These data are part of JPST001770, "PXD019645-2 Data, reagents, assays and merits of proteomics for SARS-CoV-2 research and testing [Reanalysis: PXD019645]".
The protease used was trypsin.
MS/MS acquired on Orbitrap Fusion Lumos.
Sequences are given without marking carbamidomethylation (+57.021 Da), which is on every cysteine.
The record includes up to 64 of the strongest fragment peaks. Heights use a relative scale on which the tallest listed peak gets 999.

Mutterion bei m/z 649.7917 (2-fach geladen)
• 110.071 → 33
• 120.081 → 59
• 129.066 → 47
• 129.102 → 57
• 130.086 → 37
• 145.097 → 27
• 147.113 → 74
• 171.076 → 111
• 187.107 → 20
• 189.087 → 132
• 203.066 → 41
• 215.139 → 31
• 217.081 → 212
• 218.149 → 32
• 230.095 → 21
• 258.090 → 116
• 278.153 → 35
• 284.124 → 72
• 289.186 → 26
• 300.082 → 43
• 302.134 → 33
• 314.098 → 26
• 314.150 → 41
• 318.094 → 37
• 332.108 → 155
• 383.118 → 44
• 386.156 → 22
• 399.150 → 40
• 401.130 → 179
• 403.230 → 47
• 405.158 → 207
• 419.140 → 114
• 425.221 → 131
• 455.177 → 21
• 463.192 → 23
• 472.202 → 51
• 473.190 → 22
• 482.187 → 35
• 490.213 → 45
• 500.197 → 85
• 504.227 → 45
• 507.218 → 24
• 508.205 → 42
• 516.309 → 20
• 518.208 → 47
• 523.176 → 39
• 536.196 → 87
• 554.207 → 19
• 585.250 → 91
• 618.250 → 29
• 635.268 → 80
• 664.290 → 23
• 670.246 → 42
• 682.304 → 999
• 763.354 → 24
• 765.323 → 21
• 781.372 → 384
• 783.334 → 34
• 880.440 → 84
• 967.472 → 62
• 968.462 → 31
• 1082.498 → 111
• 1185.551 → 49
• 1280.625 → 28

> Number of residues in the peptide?
Peptide length = 11 residues.

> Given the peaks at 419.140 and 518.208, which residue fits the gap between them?
It works out to 99.068, which fits valine (V) (residue mass 99.068).

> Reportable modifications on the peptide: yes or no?
Nope.

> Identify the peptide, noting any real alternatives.
TDDSVVPCFMK
How sure: 0.99
Competing matches: none

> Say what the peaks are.
y1 (147.113), y2 (278.153), y3 (425.221), y4 (585.250), y5 (682.304), y6 (781.372), y7 (880.440), y8 (967.472), y9 (1082.498), b2 (217.081), b3 (332.108), b4 (419.140), b5 (518.208), y1-H2O (129.102), y1-NH3 (130.086), b3-H2O (314.098), b4-H2O (401.130), b5-H2O (500.197), a2 (189.087), a5 (490.213), internal SV (187.107), internal DS (203.066), internal PC-CO (230.095), internal PC (258.090), internal DSV-H2O (284.124), internal DDS-H2O (300.082), internal DSV (302.134), internal DDS (318.094), internal PCF (405.158), internal VPCF (504.227), internal PCFM (536.196), F immonium (120.081)

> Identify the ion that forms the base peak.
m/z 682.304 is identified as y5, representing the last 5 residues (PCFMK), charge 1+.

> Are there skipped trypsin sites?
No missed cleavages.